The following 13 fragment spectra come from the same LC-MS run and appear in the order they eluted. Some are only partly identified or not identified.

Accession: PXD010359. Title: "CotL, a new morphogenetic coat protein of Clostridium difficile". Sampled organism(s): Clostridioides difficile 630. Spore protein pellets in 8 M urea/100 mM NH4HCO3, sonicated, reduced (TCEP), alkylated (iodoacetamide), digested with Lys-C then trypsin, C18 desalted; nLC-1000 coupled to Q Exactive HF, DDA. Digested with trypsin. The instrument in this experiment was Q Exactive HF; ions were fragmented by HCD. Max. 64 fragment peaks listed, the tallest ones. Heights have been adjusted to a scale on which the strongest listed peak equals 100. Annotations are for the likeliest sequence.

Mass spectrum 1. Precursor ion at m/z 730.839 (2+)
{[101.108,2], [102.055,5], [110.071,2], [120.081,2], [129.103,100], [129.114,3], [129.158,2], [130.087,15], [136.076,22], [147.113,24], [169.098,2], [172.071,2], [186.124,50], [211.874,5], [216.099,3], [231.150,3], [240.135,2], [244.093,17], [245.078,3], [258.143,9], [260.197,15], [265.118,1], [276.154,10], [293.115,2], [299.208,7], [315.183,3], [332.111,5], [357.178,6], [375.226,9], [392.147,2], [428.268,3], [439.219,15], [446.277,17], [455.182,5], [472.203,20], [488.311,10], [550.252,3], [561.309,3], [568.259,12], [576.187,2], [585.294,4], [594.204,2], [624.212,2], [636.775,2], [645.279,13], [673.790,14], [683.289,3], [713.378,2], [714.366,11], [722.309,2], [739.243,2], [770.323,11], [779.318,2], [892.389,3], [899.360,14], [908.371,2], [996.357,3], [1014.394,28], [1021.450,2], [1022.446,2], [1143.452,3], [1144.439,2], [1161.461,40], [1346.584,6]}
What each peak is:
mz,ion
147.113,y1
276.154,y2
439.219,y3
568.259,y4
683.289,y5
770.323,y6
899.360,y7
1014.394,y8
1161.461,y9
645.279,y10^2
1346.584,y11
673.790,y11^2
299.208,b3
446.277,b4
561.309,b5
1021.450,b9
129.103,y1-H2O
130.087,y1-NH3
258.143,y2-H2O
550.252,y4-H2O
1143.452,y9-H2O
1144.439,y9-NH3
636.775,y10-NH3^2
428.268,b4-H2O
186.124,GK internal
245.078,DE internal
265.118,EY-CO internal
293.115,EY internal
332.111,DES internal
392.147,FDE internal
101.108,immonium K
102.055,immonium E
120.081,immonium F
136.076,immonium Y
1022.446,b9 13C
Leading candidate: IGKFDESDEYEK picked at isotope +1 - very strong, 99%
Chemical formula: C64H94N14O25
Species: Clostridioides difficile
Neutral mass: 1459.663 Da (M+1 peak)

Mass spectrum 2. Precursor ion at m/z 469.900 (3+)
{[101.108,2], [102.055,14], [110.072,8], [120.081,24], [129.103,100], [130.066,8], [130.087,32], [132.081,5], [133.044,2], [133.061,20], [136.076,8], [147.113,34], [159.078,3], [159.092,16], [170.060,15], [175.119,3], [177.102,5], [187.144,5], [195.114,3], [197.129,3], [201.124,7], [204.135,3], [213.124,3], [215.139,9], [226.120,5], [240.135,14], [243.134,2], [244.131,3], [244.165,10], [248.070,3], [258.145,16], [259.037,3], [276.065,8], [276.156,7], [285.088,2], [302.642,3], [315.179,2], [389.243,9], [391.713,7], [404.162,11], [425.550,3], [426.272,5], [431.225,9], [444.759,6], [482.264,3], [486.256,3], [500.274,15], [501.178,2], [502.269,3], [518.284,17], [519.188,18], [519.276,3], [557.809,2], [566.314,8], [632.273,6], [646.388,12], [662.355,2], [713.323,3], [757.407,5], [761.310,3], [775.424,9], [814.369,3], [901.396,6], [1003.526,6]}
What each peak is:
mz,ion
147.113,y1
276.156,y2
389.243,y3
518.284,y4
646.388,y5
775.424,y6
444.759,y7^2
1003.526,y8
502.269,y8^2
566.314,y9^2
431.225,y10^3
276.065,b2
404.162,b3
519.188,b4
632.273,b5
761.310,b6
129.103,y1-H2O
130.087,y1-NH3
258.145,y2-H2O
130.066,y2-NH3^2
500.274,y4-H2O
315.179,y5-NH3^2
757.407,y6-H2O
557.809,y9-NH3^2
501.178,b4-H2O
248.070,a2
215.139,IE-CO internal
243.134,IE internal
244.131,KD internal
486.256,KDIE internal
101.108,immonium K
102.055,immonium E
133.044,immonium C(cam)
Leading candidate: DC(cam)KDIEKELEK picked at isotope +1 - very strong, 99%
Chemical formula: C58H99N15O23S
Species: Clostridioides difficile
Neutral mass: 1406.678 Da (M+1 peak)

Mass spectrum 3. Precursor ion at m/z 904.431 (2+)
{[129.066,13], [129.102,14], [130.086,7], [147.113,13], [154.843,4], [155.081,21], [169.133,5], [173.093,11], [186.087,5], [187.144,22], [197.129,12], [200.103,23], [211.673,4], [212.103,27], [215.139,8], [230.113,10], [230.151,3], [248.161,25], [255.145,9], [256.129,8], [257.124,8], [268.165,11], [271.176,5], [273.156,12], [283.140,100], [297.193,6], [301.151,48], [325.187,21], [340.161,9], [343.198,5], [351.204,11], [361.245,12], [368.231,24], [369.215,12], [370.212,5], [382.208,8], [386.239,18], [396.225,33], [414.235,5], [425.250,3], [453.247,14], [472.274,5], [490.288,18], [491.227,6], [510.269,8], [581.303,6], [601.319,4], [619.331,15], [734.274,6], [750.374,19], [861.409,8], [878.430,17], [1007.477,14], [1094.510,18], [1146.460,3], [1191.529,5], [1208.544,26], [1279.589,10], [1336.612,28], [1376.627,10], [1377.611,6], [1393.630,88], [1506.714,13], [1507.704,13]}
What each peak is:
mz,ion
147.113,y1
248.161,y2
361.245,y3
490.288,y4
619.331,y5
750.374,y6
878.430,y7
1007.477,y8
1094.510,y9
1208.544,y10
1279.589,y11
1336.612,y12
1393.630,y13
1506.714,y14
129.066,b2
200.103,b3
301.151,b4
414.235,b5
129.102,y1-H2O
130.086,y1-NH3
230.151,y2-H2O
472.274,y4-H2O
601.319,y5-H2O
861.409,y7-NH3
1191.529,y10-NH3
283.140,b4-H2O
396.225,b5-H2O
453.247,b6-H2O
510.269,b7-H2O
581.303,b8-H2O
273.156,a4
386.239,a5
155.081,AT-H2O internal
173.093,AT internal
186.087,AN internal
187.144,TI-CO internal
197.129,TI-H2O internal
212.103,GAT-H2O internal
215.139,TI internal
230.113,GAT internal
343.198,GATI internal
1507.704,y14 13C
Leading candidate: AGATIGGANSEQMEEITK picked at isotope +1 - very strong, 99%
Chemical formula: C73H123N21O30S
Species: Clostridioides difficile
Neutral mass: 1806.847 Da (M+1 peak)

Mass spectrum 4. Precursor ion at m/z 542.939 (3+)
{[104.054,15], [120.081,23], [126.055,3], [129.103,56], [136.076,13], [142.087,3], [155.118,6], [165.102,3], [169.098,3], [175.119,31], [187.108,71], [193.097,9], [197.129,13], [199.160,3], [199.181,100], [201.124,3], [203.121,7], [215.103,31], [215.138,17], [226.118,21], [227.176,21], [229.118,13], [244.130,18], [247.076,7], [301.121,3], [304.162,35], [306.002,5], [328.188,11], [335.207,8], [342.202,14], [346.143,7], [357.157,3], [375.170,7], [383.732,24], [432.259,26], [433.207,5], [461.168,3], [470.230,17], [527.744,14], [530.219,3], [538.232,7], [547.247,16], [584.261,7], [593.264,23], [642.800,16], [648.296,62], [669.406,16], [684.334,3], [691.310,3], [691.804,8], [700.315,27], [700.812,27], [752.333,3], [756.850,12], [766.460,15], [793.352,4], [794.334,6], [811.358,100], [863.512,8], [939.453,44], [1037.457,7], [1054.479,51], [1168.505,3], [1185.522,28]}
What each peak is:
mz,ion
175.119,y1
304.162,y2
433.207,y3
547.247,y4
648.296,y5
811.358,y6
939.453,y7
470.230,y7^2
1054.479,y8
527.744,y8^2
1185.522,y9
593.264,y9^2
642.800,y10^2
700.315,y11^2
756.850,y12^2
227.176,b2
342.202,b3
530.219,y4-NH3
793.352,y6-H2O
794.334,y6-NH3
1037.457,y8-NH3
1168.505,y9-NH3
584.261,y9-H2O^2
691.310,y11-H2O^2
691.804,y11-NH3^2
199.181,a2
187.108,DV-CO internal
201.124,LD-CO internal
215.103,DV internal
229.118,LD internal
244.130,DK internal
247.076,MD internal
328.188,LDV internal
346.143,DVM internal
375.170,MDK internal
461.168,DVMD internal
538.232,MDKY internal
104.054,immonium M
136.076,immonium Y
700.812,y11^2 13C
Leading candidate: ILDVMDKYTNEER picked at isotope +1 - strong, 90%
Chemical formula: C69H112N18O25S
Species: Clostridioides difficile
Neutral mass: 1625.795 Da (M+1 peak)

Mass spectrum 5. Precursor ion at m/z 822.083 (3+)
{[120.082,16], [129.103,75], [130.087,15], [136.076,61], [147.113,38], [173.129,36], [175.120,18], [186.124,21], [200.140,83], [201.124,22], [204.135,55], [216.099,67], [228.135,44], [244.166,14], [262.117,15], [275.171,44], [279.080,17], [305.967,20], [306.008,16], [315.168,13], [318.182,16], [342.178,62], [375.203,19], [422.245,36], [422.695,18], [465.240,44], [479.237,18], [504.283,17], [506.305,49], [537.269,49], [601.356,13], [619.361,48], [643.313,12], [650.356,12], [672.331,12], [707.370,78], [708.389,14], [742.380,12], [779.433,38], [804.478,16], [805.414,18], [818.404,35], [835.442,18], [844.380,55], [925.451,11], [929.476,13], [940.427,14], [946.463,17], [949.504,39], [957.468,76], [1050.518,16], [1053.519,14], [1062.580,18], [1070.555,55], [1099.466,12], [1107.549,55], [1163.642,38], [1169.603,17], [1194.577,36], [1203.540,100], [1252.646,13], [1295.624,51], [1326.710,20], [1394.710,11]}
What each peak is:
mz,ion
147.113,y1
204.135,y2
275.171,y3
422.245,y4
537.269,y5
650.356,y6
707.370,y7
835.442,y8
1050.518,y10
1107.549,y11
1194.577,y12
1295.624,y13
1394.710,y14
216.099,b2
315.168,b3
672.331,b6
844.380,b7
422.695,b7^2
957.468,b8
479.237,b8^2
1070.555,b9
1169.603,b10
129.103,y1-H2O
130.087,y1-NH3
186.124,y2-H2O
818.404,y8-NH3
946.463,y9-NH3
940.427,b8-NH3
1053.519,b9-NH3
1252.646,b11-H2O
742.380,b14-H2O^2
929.476,a8
173.129,VT-CO internal
201.124,VT internal
120.082,immonium F
Leading candidate: TNVNKDD(cam)ILVTSGSQQGLDFAGK - weak, 40%; or TNVNK(cam)DDILVTSGSQQGLDFAGK - very weak, 30%; or other - very weak, 30%
The site of the modification is ambiguous.
Neutral mass: 2463.227 Da

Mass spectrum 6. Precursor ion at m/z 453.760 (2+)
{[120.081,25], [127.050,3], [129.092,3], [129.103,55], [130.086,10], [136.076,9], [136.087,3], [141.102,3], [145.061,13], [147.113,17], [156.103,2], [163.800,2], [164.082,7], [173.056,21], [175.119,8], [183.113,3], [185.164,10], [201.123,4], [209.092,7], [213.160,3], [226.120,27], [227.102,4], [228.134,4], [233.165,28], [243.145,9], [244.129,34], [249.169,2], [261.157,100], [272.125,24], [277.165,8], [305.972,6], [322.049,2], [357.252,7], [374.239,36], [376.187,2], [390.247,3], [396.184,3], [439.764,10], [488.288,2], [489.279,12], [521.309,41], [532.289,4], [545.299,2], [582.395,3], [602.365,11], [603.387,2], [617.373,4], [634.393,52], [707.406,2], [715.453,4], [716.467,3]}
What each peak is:
mz,ion
147.113,y1
261.157,y2
374.239,y3
521.309,y4
634.393,y5
173.056,b2
272.125,b3
129.103,y1-H2O
130.086,y1-NH3
243.145,y2-H2O
617.373,y5-NH3
145.061,a2
244.129,a3
185.164,VL-CO internal
213.160,VL internal
228.134,IN internal
488.288,LFIN internal
120.081,immonium F
Leading candidate: DGVLFINK picked at isotope +1 - very strong, 99%
Chemical formula: C42H68N10O12
Species: Clostridioides difficile
Neutral mass: 905.505 Da (M+1 peak)

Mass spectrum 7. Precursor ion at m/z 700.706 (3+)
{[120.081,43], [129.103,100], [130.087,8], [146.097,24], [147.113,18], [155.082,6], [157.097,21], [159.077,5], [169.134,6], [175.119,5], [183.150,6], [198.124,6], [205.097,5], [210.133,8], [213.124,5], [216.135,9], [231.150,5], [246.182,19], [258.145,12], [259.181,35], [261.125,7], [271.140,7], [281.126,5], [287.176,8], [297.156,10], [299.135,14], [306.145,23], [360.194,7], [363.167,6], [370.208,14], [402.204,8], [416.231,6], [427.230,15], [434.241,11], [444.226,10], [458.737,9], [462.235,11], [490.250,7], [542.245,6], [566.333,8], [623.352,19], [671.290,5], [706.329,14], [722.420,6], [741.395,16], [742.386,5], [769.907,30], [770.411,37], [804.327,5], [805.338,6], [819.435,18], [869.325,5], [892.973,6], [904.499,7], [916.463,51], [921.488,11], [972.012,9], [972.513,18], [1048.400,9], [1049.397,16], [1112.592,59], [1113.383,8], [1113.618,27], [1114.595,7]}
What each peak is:
mz,ion
147.113,y1
246.182,y2
490.250,y4
706.329,y6
916.463,y8
458.737,y8^2
1112.592,y10
741.395,y14^2
769.907,y15^2
819.435,y16^2
892.973,y17^2
921.488,y18^2
972.012,y19^2
157.097,b2
258.145,b3
462.235,b5
130.087,y1-NH3
297.156,b4-H2O
444.226,b5-H2O
129.103,a2
434.241,a5
155.082,GP internal
159.077,TG internal
198.124,SK-H2O internal
205.097,GF internal
216.135,SK internal
299.135,GPGS internal
306.145,TGF internal
370.208,PGSK internal
542.245,PLSED internal
566.333,PGSKPV internal
671.290,PLSEDE internal
120.081,immonium F
770.411,y15^2 13C
972.513,y19^2 13C
Leading candidate: GVTGFVGPGSKPVPLSEDEVK picked at isotope +1 - very strong, 99%
Chemical formula: C94H151N23O31
Species: Clostridioides difficile
Neutral mass: 2099.096 Da (M+1 peak)

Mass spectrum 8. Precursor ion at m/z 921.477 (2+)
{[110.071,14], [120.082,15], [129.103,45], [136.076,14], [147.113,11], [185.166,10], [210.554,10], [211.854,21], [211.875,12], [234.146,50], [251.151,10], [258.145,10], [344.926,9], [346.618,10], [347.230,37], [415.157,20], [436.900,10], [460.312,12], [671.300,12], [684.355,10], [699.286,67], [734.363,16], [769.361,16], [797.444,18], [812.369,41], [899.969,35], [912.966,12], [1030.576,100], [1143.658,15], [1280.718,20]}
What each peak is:
mz,ion
147.113,y1
234.146,y2
347.230,y3
460.312,y4
1030.576,y9
1143.658,y10
1280.718,y11
415.157,b4
699.286,b6
812.369,b7
129.103,y1-H2O
912.966,precursor-NH3^2
251.151,HL internal
258.145,KE internal
684.355,PSKEEI internal
110.071,immonium H
120.082,immonium F
Leading candidate: (carb)-AENGFHLPSKEEILSK - strong, 85%; or other - very weak, 15%
Chemical formula: C81H128N22O27
Species: Clostridioides difficile
Neutral mass: 1840.939 Da

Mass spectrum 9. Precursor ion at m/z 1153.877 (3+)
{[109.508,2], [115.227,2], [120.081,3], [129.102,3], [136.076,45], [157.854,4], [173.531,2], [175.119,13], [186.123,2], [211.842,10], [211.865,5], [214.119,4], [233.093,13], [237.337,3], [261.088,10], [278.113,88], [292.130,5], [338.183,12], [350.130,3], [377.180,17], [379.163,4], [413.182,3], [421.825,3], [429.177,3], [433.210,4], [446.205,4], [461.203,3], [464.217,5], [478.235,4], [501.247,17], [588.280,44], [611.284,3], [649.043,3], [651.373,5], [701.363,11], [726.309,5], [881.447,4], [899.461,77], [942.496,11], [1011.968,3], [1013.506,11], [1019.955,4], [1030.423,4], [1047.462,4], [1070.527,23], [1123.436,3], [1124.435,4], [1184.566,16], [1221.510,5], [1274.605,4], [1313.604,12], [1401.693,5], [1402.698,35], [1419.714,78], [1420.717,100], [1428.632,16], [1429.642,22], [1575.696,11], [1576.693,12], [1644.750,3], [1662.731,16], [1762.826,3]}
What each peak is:
mz,ion
175.119,y1
338.183,y2
501.247,y3
588.280,y4
701.363,y5
899.461,y7
1013.506,y8
1070.527,y9
1184.566,y10
1313.604,y11
1428.632,y12
1575.696,y13
1662.731,y14
1019.955,y17^2
1419.714,b13
881.447,y7-H2O
1644.750,y14-H2O
1401.693,b13-H2O
1402.698,b13-NH3
186.123,NV-CO internal
214.119,NV internal
278.113,YN internal
377.180,YNV internal
464.217,YNVS internal
120.081,immonium F
136.076,immonium Y
1420.717,b13 13C
1429.642,y12 13C
1576.693,y13 13C
Leading candidate: ESLDTSIDIVM(ox)AKYNVSFDENGNPTLSYYR picked at isotope +2 - strong, 90%
Chemical formula: C151H229N37O54S
Species: Clostridioides difficile
Neutral mass: 3458.609 Da (M+2 peak)

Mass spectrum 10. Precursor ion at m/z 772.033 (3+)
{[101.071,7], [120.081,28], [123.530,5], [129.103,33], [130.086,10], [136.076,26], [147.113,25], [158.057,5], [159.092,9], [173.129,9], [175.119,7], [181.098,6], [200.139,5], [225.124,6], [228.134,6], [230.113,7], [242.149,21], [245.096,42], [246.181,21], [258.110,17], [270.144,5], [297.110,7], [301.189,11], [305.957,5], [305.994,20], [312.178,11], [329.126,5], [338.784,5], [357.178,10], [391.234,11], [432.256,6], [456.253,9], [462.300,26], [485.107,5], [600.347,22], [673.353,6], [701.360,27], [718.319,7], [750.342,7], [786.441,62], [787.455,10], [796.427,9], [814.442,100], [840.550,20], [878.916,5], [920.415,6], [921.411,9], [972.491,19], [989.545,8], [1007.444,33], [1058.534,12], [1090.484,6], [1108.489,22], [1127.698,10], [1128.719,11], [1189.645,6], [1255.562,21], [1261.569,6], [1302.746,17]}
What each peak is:
mz,ion
147.113,y1
246.181,y2
432.256,y3
600.347,y5
920.415,y7
1007.444,y8
1108.489,y9
1255.562,y10
701.360,b7
814.442,b8
456.253,b9^2
1058.534,b10
129.103,y1-H2O
130.086,y1-NH3
1090.484,y9-H2O
796.427,b8-H2O
245.096,PM(ox) internal
329.126,C(cam)PA internal
120.081,immonium F
159.092,immonium W
921.411,y7 13C
Leading candidate: RVTEGGTLPM(ox)FTSC(cam)C(cam)PAWVK picked at isotope +1 - very strong, 99%
Chemical formula: C100H157N27O30S3
Species: Clostridioides difficile
Neutral mass: 2313.077 Da (M+1 peak)

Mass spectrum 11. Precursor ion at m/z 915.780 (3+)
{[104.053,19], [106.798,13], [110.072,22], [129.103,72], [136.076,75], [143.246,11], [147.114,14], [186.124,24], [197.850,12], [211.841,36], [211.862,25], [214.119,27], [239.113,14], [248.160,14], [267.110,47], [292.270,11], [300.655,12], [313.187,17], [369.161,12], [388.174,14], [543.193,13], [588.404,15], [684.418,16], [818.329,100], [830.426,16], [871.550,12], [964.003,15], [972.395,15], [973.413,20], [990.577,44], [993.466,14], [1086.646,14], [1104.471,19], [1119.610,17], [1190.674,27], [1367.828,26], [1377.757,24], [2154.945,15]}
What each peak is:
mz,ion
147.114,y1
248.160,y2
588.404,y5
990.577,y9
1119.610,y10
1190.674,y11
267.110,b2
818.329,b7
972.395,b9
129.103,y1-H2O
239.113,a2
104.053,immonium M
110.072,immonium H
136.076,immonium Y
Leading candidate: HEFTTSDPGMTYSVAETSVDKVLTK picked at isotope +2 - strong, 90%
Chemical formula: C119H187N29O43S
Species: Clostridioides difficile
Neutral mass: 2744.318 Da (M+2 peak)

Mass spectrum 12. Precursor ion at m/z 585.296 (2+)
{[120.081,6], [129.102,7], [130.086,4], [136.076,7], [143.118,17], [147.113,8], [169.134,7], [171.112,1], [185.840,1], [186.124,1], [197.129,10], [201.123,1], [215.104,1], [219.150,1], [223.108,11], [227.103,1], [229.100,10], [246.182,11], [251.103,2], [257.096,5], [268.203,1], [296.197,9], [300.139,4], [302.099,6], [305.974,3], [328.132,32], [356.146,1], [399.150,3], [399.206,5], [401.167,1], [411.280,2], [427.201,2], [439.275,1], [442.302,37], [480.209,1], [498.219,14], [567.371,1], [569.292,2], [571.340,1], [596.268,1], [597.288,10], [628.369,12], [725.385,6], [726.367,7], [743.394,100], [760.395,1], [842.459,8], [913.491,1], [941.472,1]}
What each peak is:
mz,ion
147.113,y1
246.182,y2
442.302,y4
571.340,y5
628.369,y6
743.394,y7
842.459,y8
913.491,y9
257.096,b2
328.132,b3
427.201,b4
129.102,y1-H2O
130.086,y1-NH3
725.385,y7-H2O
726.367,y7-NH3
229.100,a2
300.139,a3
399.206,a4
143.118,AV-CO internal
169.134,PV-CO internal
171.112,AV internal
197.129,PV internal
215.104,VD internal
227.103,EP internal
296.197,PVV internal
302.099,DGE internal
399.150,DGEP internal
401.167,VDGE internal
Leading candidate: C(pyrocam)LAVDGEPVVK - moderate, 75%; or other - very weak, 25%
Neutral mass: 1168.577 Da

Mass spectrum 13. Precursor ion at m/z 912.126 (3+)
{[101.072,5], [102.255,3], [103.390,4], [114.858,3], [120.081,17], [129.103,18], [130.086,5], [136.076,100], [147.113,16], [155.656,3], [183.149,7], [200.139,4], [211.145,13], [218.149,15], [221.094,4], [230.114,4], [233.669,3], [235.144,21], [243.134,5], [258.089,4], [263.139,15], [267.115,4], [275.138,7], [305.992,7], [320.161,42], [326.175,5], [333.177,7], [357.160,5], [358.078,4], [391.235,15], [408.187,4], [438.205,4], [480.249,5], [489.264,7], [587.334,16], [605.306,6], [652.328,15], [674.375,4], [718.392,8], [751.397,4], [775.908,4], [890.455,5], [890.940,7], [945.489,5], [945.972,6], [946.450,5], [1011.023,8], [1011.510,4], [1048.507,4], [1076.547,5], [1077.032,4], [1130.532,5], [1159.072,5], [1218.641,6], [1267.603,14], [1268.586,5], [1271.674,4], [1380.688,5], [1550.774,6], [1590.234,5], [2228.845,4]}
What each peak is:
mz,ion
147.113,y1
218.149,y2
333.177,y3
489.264,y5
652.328,y6
751.397,y7
1130.532,y10
1267.603,y11
1380.688,y12
1550.774,y14
775.908,y14^2
890.455,y16^2
1011.023,y18^2
1076.547,y19^2
320.161,b3
130.086,y1-NH3
200.139,y2-H2O
945.489,y17-H2O^2
945.972,y17-NH3^2
129.103,a2
221.094,GY internal
230.114,QT internal
235.144,YV-CO internal
263.139,YV internal
101.072,immonium Q
136.076,immonium Y
Leading candidate: VGYVYMLQTQGLLHDTYVYGVDAK picked at isotope +1 - very strong, 98%
Chemical formula: C126H189N29O37S
Species: Clostridioides difficile
Neutral mass: 2733.356 Da (M+1 peak)